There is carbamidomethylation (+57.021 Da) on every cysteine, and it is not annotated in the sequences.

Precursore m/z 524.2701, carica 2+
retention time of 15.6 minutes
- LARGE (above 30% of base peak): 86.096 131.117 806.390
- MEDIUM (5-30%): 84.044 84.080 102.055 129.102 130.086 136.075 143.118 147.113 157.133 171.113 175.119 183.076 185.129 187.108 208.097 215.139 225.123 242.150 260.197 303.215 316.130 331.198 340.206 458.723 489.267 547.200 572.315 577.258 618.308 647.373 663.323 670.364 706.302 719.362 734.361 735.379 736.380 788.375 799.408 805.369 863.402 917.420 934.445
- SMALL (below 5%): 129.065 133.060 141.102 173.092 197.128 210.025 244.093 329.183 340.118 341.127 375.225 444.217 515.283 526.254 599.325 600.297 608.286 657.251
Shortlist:
1) LQSTENDLK - 99%
Mods: none
Chemical formula: C43H74N12O18
Cleavages seen: 8 of 8
Species: Pisum sativum
Measured neutral mass: 1046.526 Da
Interpreted peaks: 84.044 (immonium E-H2O); 84.080 (immonium K-NH3); 86.096 (immonium L/I); 102.055 (immonium E); 129.102 (y1-H2O); 130.086 (y1-NH3); 147.113 (y1); 225.123 (b2-NH3); 242.150 (b2); 244.093 (int(EN)); 260.197 (y2); 329.183 (b3); 375.225 (y3); 458.723 (y8-H2O^2+); 489.267 (y4); 600.297 (y5-H2O); 618.308 (y5); 719.362 (y6); 788.375 (y7-H2O); 806.390 (y7); 917.420 (y8-NH3); 934.445 (y8)

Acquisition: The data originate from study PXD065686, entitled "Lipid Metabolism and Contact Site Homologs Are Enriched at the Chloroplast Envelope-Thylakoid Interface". Species sampled: Lathyrus oleraceus. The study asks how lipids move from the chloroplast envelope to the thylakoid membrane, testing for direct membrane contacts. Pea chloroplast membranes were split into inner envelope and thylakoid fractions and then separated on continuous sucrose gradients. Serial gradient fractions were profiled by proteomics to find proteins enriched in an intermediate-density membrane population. Conditions of this sample: material: chloroplast membrane fraction; extract: sucrose gradient membrane fraction, in-gel tryptic digest. The sample was digested using trypsin. Measurements were performed with Orbitrap Eclipse as the instrument.